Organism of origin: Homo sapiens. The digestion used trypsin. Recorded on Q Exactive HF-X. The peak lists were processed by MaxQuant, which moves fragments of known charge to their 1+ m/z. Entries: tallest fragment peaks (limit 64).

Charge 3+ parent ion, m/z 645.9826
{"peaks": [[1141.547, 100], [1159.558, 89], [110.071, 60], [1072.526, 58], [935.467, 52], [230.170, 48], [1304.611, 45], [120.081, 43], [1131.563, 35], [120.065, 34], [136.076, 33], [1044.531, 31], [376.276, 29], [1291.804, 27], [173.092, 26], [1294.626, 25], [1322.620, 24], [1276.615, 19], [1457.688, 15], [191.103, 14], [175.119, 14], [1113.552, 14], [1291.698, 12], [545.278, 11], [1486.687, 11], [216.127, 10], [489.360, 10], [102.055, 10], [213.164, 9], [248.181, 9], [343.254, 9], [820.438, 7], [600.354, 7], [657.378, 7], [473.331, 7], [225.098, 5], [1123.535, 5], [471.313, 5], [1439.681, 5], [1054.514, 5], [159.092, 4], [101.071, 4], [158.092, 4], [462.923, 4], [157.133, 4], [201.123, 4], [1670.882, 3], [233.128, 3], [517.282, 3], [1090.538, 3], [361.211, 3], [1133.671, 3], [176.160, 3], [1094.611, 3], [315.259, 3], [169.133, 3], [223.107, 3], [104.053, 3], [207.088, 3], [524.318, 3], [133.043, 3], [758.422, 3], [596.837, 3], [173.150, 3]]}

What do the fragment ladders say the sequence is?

The precursor has m/z 645.9826 and charge 3+, which gives a neutral mass of 1934.926 Da.

b series, N-terminal end first, starting from the mass of a proton (1.007):
b1 343.254: +342.247 = L/I with the terminal +229.16
b2 471.313: +128.059 = Q
b3 600.354: +129.041 = E
b4 657.378: +57.024 = G
b5 820.438: +163.060 = Y
b6 935.467: +115.029 = D
b7 1072.526: +137.059 = H
b8 1159.558: +87.032 = S
b9 1322.620: +163.062 = Y
The gap from the last b ion to the whole peptide (MH+, less water) is 595.30, which corresponds to unidentified residues

What the steps support is [TMT6plex]-LQEGYDHSY[595.30 Da]; they leave the rest open. L stands for leucine or isoleucine, which have the same mass.

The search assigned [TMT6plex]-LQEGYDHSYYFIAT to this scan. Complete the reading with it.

YFIAT accounts for the 595.30 gap (calc. 595.301).
The whole peptide comes to 1934.925 Da, against 1934.926 measured.

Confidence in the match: 0.99
Peak labels:
immonium Q	101.07
y1-H2O	102.06
immonium H	110.07
y1	120.07
immonium F	120.08
immonium Y	136.08
y2-H2O	173.09
y2	191.10
internal HS-H2O	207.09
internal HS	225.10
whole tag	230.17
a1	315.26
b1	343.25
b2	471.31
b3	600.35
b4	657.38
b5	820.44
b6	935.47
a7	1044.53
b7-H2O	1054.51
b7	1072.53
a8	1131.56
b8-H2O	1141.55
b8	1159.56
a9	1294.63
b9-H2O	1304.61
b9	1322.62